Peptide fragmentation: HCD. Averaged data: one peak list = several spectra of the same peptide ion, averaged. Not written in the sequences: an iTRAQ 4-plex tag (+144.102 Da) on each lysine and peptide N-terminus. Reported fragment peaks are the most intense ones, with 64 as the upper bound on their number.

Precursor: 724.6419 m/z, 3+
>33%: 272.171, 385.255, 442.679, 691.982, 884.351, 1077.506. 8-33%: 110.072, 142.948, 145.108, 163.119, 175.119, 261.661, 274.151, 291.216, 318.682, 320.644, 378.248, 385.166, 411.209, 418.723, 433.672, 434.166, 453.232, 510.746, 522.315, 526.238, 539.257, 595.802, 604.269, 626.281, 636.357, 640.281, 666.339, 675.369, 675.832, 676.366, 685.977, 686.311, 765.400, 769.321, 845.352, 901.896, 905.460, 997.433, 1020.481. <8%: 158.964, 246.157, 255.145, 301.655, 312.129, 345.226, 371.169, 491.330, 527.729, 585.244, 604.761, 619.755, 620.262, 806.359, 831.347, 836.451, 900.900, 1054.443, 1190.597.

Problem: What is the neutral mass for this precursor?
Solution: 2170.904 Da, i.e. (m/z − 1.00728) × 3.

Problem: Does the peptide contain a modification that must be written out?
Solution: Yes, the peptide has phosphorylation on S10.

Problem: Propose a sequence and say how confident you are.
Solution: EHDNEDLGDS(ph)AENHLPR
Match confidence: near certain, 99%

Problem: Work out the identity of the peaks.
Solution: 110.072 -> immonium H, 145.108 -> intact tag, 175.119 -> y1, 246.157 -> a1, 255.145 -> y2-NH3, 261.661 -> y4++, 272.171 -> y2, 274.151 -> b1, 312.129 -> b4-NH3++, 318.682 -> y5++, 320.644 -> b4++, 385.166 -> b5++, 385.255 -> y3, 411.209 -> b2, 418.723 -> y7++, 433.672 -> b6-H2O++, 434.166 -> b6-NH3++, 442.679 -> b6++, 453.232 -> y8-H3PO4++, 510.746 -> y9-H3PO4++, 522.315 -> y4, 526.238 -> b3, 527.729 -> b8++, 539.257 -> y10-H3PO4++, 585.244 -> b9++, 595.802 -> y11-H3PO4++, 619.755 -> b10-H3PO4++, 620.262 -> b10-H3PO4++ isotope, 636.357 -> y5, 640.281 -> b4, 691.982 -> p-H3PO4+++, 765.400 -> y6, 769.321 -> b5, 845.352 -> b14-H3PO4++, 884.351 -> b6, 900.900 -> y16-H3PO4++, 901.896 -> b15-H3PO4++, 905.460 -> y8-H3PO4, 997.433 -> b7, 1020.481 -> y9-H3PO4, 1077.506 -> y10-H3PO4, 1190.597 -> y11-H3PO4

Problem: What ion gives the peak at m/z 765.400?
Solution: That peak, m/z 765.400, is y6: the last 6 residues (ENHLPR), charge 1+.

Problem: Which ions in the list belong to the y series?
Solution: y1, y2, y3, y4, y5, y6 and y7.

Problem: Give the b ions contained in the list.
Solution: b1, b2, b3, b4, b5, b6, b7, b8 and b9.